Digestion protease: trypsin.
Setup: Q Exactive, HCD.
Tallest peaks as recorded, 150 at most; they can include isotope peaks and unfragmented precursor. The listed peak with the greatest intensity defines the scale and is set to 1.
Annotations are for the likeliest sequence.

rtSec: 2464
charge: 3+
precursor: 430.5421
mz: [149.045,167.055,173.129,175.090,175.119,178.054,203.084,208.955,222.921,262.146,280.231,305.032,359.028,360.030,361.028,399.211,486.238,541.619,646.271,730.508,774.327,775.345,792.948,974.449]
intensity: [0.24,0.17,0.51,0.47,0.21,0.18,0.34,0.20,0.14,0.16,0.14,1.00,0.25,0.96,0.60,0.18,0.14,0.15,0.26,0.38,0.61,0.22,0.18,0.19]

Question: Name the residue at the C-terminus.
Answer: Arginine (R)

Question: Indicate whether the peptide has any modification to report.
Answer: Yes, record carbamidomethylation on C8.

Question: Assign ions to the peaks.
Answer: 175.119 -> y1; 262.146 -> y2; 399.211 -> y3; 486.238 -> y4; 646.271 -> y5; 774.327 -> y7; 974.449 -> y9; 203.084 -> b2; 175.090 -> a2

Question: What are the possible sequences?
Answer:
1. AMLSLGAC(+57.02)SHSR | 99%

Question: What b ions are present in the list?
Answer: b2.